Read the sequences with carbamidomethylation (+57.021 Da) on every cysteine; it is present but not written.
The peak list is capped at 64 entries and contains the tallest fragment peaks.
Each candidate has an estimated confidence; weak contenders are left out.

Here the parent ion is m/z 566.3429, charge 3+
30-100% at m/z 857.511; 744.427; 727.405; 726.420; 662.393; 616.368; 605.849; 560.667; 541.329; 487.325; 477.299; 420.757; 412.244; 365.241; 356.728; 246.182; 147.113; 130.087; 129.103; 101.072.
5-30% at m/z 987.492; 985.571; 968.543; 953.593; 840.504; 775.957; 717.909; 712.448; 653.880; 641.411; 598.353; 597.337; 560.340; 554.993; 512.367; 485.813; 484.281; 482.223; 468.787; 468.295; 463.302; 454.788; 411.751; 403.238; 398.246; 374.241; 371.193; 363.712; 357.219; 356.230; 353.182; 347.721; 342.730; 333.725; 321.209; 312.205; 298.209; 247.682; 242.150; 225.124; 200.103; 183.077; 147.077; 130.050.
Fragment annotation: 147.113 = y1 +K, 246.182 = y2 +V, 374.241 = y3 +Q, 487.325 = y4 +L, 616.368 = y5 +E, 744.427 = y6 +Q, 857.511 = y7 +L, 985.571 = y8 +Q, 512.367 = b4, 641.411 = b5 +E, 321.209 = b5(2+), 712.448 = b6 +A, 356.728 = b6(2+), 840.504 = b7 +Q, 420.757 = b7(2+), 953.593 = b8 +L, 477.299 = b8(2+), 541.329 = b9(2+) +Q, 605.849 = b10(2+) +E, 662.393 = b11(2+) +L, 726.420 = b12(2+) +Q, 775.957 = b13(2+) +V, 129.103 = y1-H2O, 130.087 = y1-NH3, 356.230 = y3-H2O, 598.353 = y5-H2O, 727.405 = y6-NH3, 363.712 = y6-H2O(2+), 968.543 = y8-NH3, 484.281 = y8-H2O(2+), 247.682 = b4-H2O(2+), 312.205 = b5-H2O(2+), 347.721 = b6-H2O(2+), 411.751 = b7-H2O(2+), 412.244 = b7-NH3(2+), 468.295 = b8-H2O(2+), 468.787 = b8-NH3(2+), 597.337 = b10-NH3(2+), 653.880 = b11-NH3(2+), 717.909 = b12-NH3(2+), 560.340 = precursor-H2O(3+), 560.667 = precursor-NH3(3+), 200.103 = int AQ, 242.150 = int QL, 353.182 = int LQE-H2O, 371.193 = int LQE, 101.072 = imm Q
Candidate peptides:
* RKKVEAQLQELQVK, almost certain, 99%
PTMs: none
Molecular formula: C74H133N23O22
Theoretical neutral mass: 1695.9996 Da
Precursor error: +4.3 ppm
Protein: Myosin-9 (MYH9, P35579)
Location: 1247-1260
Residues whose order the peaks leave open: R1-V4

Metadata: Sample source (organism): Homo sapiens. Sample conditions: strain: HUVEC; material: endothelial cell lysate immunoprecipitate; treatment: VEGF; time: 60 min; extract: control IP (mouse IgG); method: nanoLC-MS/MS Q Exactive, label-free DDA. Digestion was done with trypsin. Spectra were acquired by HCD fragmentation.